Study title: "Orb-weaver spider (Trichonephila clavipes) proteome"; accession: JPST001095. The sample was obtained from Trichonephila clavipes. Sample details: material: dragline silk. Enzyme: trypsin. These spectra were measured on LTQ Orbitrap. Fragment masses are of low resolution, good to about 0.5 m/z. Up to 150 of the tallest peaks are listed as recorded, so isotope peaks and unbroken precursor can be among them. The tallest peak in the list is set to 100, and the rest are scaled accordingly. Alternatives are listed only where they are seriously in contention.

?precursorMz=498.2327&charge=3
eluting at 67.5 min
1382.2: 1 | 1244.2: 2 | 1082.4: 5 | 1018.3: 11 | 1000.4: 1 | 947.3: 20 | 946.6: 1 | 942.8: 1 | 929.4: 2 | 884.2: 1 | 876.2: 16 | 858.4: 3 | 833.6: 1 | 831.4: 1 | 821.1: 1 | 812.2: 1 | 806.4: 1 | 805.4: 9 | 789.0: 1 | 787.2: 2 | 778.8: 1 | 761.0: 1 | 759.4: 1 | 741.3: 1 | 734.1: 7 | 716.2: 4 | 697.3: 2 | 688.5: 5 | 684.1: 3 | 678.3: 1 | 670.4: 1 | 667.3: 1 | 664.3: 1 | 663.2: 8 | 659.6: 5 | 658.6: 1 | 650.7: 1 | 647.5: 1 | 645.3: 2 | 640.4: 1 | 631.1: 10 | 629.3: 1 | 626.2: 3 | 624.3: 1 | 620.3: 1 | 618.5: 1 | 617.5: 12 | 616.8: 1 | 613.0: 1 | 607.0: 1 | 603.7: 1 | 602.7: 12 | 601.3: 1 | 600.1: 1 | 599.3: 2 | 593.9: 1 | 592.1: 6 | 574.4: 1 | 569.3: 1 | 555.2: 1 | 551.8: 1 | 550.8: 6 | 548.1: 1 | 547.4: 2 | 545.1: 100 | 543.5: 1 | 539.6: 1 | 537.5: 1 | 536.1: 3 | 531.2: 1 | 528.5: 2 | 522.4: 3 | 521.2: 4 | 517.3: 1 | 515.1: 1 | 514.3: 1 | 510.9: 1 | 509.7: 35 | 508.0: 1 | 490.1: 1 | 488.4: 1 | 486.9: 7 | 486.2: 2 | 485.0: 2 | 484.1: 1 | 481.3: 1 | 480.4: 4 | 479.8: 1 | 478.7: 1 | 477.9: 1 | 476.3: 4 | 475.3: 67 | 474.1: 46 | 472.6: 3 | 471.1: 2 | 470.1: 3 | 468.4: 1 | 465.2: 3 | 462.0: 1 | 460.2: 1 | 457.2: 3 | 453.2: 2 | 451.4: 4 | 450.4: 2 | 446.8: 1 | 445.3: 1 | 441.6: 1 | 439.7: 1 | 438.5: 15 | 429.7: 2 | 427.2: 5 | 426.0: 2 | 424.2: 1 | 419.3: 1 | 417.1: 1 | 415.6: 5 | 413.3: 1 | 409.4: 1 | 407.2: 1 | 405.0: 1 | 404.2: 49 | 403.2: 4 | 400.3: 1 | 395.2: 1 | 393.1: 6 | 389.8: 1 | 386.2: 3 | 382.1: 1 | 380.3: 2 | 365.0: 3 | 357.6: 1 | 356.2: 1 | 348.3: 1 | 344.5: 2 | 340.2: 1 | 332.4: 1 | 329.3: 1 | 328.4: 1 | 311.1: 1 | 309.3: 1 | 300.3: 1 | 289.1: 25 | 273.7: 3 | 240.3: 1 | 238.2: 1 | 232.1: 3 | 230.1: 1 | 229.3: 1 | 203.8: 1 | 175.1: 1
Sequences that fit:
1) FGGGSDAAAAAAAADGGR (confidence 99%)
Modifications: none; Elemental formula: C60H93N21O24; Calculated mass: 1491.6702 Da; Intensity explained: 77%; Source protein: Major ampullate spidroin 3B variant 1 (MaSp3B1, A0A8X6WL15); Organism: Trichonephila clavipes; Specificity: one end was not made by the enzyme
Assignments:
232.1 y2+
273.7 y6++
289.1 y3+
386.2 y4-H2O+
403.2 b10++
404.2 y4+
415.6 y10++
429.7 b11-H2O++
438.5 b11++
451.4 y11++
457.2 y5-H2O+
465.2 b12-H2O++
474.1 b12++
475.3 y5+
476.3 y5+ 13C
486.9 y12++
509.7 b13++
521.2 b6+
545.1 b14++
592.1 b7+
602.7 b15++
617.5 y7+
618.5 y7+ 13C
631.1 b16++
663.2 b8+
664.3 b8+ 13C
716.2 b9-H2O+
734.1 b9+
805.4 b10+
806.4 b10+ 13C
858.4 b11-H2O+
876.2 b11+
947.3 b12+
1018.3 b13+